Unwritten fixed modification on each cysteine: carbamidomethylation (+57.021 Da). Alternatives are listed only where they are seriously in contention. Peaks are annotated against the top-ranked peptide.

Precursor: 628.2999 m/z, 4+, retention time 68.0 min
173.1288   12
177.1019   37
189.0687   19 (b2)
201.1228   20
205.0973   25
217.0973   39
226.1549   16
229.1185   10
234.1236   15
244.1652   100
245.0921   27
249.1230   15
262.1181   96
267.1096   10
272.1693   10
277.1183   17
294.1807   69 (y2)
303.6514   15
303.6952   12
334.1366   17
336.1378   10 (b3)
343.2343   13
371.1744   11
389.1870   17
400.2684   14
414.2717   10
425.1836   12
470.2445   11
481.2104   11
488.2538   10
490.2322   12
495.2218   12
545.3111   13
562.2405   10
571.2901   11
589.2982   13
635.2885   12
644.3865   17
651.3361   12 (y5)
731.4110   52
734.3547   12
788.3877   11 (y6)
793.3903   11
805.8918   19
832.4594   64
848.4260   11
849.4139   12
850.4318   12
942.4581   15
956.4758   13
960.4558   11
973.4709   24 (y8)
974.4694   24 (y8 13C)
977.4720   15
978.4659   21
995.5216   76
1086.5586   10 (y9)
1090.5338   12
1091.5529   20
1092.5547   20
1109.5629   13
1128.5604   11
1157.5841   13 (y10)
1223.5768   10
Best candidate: MGFEVEASHHEVAIGQHEIDFK [0.90]
Modified residues: none | Formula: C111H164N30O35S | Calculated monoisotopic mass: 2509.1696 Da | Matched intensity: 15% | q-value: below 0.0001 | Protein: Glutamine synthetase (glnA, A0AAX1K149) | Residues: 180-201 | Protein's organism: Streptococcus mutans | Measured neutral mass: 2509.170 Da | Stretches of unproven order: M1-G2, E4-V12, G15-Q16, E18-D20, F21-K22
Another precursor seems to contribute: FNYTSVMAVPK, charge 2, m/z 628.82; its peaks: y2 244.1652, b2 262.1181, y3 343.2343, y4 414.2717, b3 425.1836, y5 545.3111, y7 731.4110, y8 832.4594, y9 995.5216, y10 1109.5629

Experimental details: The biological source of the sample is Streptococcus mutans serotype C. Sample conditions: material: cytoplasmic membrane; medium: Terleckyj defined medium; genotype: wild type. Peptides were generated by digestion with trypsin. Note that the instrument was Q Exactive HF.